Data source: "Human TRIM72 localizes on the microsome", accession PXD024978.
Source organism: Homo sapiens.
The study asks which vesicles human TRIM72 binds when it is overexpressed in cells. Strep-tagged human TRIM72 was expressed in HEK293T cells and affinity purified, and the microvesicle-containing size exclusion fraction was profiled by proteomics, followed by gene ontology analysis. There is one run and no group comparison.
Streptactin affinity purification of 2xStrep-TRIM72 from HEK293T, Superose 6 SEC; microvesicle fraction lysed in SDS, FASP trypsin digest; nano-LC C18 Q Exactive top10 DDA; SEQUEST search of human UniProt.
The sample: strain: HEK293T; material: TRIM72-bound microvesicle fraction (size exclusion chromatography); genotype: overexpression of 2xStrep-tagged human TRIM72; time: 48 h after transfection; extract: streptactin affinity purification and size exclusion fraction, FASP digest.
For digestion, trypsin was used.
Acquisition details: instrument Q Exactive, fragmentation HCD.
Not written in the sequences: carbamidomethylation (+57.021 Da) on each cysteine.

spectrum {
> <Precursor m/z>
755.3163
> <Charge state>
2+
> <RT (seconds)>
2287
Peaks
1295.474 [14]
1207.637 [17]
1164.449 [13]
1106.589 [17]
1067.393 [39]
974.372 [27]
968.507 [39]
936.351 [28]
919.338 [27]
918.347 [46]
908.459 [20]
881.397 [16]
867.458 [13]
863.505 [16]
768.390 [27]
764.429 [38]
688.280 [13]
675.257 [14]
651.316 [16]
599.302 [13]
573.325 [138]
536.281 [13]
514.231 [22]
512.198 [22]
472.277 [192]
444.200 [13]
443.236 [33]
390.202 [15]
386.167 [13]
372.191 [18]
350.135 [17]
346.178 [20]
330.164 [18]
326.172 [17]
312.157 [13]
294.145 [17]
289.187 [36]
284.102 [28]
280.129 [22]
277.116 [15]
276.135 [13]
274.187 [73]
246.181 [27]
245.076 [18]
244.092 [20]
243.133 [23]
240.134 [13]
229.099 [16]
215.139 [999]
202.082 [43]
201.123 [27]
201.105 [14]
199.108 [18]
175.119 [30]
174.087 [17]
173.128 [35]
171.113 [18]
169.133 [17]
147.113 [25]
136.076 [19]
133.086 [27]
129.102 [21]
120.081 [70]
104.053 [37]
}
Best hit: EGVDEYNEMPMPV
Confidence: 90%
Could also be: nothing close
Error: +1.1 ppm
Explained intensity: 50%
Bonds covered: 4 of 12
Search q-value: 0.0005
Organism: Homo sapiens
Observed mass: 1508.618 Da
Order not fixed by the main ion series: E1-E8, P12-V13
Explained peaks:
  104.053 immonium M
  136.076 immonium Y
  201.105 int(MP-CO)
  215.139 y2
  229.099 int(MP)
  244.092 int(NE)
  245.076 int(DE)
  346.178 y3
  443.236 y4
  512.198 b5-H2O
  675.257 b6-H2O
  918.347 b8-H2O
  919.338 b8-NH3
  936.351 b8
  1067.393 b9
  1164.449 b10
  1295.474 b11